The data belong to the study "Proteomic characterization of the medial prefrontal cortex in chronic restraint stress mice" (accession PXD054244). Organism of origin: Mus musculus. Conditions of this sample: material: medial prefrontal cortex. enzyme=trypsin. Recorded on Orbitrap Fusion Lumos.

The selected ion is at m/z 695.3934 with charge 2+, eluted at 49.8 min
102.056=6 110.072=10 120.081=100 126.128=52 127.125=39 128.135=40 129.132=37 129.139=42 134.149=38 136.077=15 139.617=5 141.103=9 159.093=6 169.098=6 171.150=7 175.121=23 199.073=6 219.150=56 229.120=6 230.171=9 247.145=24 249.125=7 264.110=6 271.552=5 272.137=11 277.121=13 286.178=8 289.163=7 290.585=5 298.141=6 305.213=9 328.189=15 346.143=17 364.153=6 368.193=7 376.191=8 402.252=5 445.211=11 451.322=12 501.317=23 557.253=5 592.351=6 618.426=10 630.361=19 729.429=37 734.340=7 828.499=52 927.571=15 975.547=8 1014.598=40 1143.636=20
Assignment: VFESVVVEVLNR, probability 0.99
Elemental formula: C63H104N16O19
Precursor mass error: +4.2 ppm
Matched intensity: 57%
Backbone bonds with an ion: 10 of 11
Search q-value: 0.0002
Protein: Intermembrane lipid transfer protein VPS13A (Vps13a, Q5H8C4)
Organism: Mus musculus
Order not fixed by the main ion series: V1-F2
Interpreted peaks: 102.056 is imm E, 120.081 is imm F, 175.121 is y1, 219.150 is a2, 229.120 is int(VE), 247.145 is b2, 249.125 is int(FE-CO), 272.137 is y2-NH3, 277.121 is int(FE), 286.178 is int(SVV), 289.163 is y2, 328.189 is int(VVE), 346.143 is int(FES-H2O), 364.153 is int(FES), 376.191 is b3, 402.252 is y3, 445.211 is b4-H2O, 501.317 is y4, 630.361 is y5, 729.429 is y6, 828.499 is y7, 927.571 is y8, 1014.598 is y9, 1143.636 is y10